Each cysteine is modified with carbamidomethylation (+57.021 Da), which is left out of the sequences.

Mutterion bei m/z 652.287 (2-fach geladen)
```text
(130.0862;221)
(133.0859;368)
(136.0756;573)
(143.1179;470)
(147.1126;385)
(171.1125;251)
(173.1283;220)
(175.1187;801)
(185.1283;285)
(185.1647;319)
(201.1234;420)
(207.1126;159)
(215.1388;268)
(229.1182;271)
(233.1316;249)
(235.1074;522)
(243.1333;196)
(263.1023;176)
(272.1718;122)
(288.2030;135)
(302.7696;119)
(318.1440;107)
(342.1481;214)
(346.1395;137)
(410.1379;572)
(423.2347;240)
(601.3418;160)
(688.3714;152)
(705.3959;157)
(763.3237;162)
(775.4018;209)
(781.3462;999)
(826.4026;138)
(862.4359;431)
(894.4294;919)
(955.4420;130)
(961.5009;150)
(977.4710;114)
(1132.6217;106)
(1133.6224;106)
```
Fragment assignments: {"y1": 175.1187, "y3": 423.2347, "y7": 781.3462, "y8": 894.4294, "b2": 263.1023, "b3": 410.1379, "y6-NH3^2": 318.1440, "y9-CH4SO": 977.4710, "b3-CH4SO": 346.1395, "a2": 235.1074}
Sequence: DFM(ox)IQ(deam)GGDFTR
Confidence: 0.95
Chemical formula: C56H82N14O20S | Bond coverage: 5 of 10 | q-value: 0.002 | Neutral mass: 1302.559 Da

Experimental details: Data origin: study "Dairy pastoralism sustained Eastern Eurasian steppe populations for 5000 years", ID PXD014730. Experimental condition: organism: Homo sapiens (ancient); material: dental calculus; extract: demineralized, SP3 protein extraction. Proteolysis was carried out with trypsin. Instrument used: Q Exactive.